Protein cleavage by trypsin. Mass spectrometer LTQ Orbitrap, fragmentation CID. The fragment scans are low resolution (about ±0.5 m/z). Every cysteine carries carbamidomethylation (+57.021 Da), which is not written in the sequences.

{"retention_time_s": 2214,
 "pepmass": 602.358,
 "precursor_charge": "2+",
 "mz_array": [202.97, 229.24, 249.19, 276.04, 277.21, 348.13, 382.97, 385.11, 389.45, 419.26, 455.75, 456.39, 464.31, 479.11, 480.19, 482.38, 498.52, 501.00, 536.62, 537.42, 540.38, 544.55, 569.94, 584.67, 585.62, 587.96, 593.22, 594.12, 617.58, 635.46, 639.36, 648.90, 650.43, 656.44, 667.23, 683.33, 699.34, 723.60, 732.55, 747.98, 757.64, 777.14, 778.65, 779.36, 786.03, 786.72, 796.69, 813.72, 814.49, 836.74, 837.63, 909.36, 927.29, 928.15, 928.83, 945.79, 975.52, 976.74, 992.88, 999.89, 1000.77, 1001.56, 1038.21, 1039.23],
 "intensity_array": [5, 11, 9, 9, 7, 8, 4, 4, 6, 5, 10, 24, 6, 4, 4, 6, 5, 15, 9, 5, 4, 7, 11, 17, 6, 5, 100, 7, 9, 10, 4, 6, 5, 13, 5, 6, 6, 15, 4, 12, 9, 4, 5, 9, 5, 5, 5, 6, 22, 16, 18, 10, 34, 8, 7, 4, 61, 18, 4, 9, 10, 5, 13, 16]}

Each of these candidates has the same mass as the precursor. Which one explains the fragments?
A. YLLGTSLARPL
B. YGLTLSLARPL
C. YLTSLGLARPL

A; YLLGTSLARPL. b and y ions that find a matching peak: 13 for A, 8 for B and 10 for C.

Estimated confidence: 0.99
Identified fragments: 229.24: y2; 249.19: a2; 385.11: y3; 419.26: a4; 456.39: y4; 464.31: y9++; 593.22: p-H2O++; 635.46: b6; 639.36: y6-NH3; 656.44: y6; 757.64: y7; 814.49: y8; 927.29: y9; 928.15: y9 isotope; 975.52: b9